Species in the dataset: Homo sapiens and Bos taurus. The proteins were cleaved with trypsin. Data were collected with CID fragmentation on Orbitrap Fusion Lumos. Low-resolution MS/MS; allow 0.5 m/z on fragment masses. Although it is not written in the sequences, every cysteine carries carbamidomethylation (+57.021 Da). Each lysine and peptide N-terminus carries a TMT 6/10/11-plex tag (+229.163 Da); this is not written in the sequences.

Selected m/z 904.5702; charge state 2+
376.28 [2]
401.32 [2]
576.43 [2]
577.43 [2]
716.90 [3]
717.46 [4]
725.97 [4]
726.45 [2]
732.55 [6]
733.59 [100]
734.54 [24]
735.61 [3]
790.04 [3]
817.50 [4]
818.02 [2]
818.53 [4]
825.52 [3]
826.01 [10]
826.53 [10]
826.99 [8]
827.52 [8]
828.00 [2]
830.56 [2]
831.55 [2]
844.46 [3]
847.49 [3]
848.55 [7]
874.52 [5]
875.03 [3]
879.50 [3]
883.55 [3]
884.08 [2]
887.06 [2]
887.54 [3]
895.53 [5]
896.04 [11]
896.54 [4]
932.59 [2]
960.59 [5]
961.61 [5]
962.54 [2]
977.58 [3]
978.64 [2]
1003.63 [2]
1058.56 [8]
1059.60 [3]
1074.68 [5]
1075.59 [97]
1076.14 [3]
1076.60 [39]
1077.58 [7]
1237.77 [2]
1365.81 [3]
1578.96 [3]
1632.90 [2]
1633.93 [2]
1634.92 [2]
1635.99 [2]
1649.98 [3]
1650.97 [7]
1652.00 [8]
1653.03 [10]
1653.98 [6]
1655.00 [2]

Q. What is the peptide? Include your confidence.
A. {"GRQYLLDKK": 0.99}

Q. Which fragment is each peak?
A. y1 = 376.28, y2 = 733.59, y3 = 848.55, y5 = 1074.68, y7 = 1365.81, b5 = 847.49, b6 = 960.59, b7 = 1075.59, y3-NH3 = 831.55, b4-NH3 = 717.46, b7-NH3 = 1058.56, a6 = 932.59, prec-H2O 2+ = 895.53, y2 13C = 734.54, b7-NH3 13C = 1059.60

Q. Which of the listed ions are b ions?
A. b5, b6 and b7.

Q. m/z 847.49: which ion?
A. The peak at m/z 847.49 is assigned to b5, which represents the first 5 residues (GRQYL), charge 1+.

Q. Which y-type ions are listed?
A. y1, y2, y3, y5 and y7.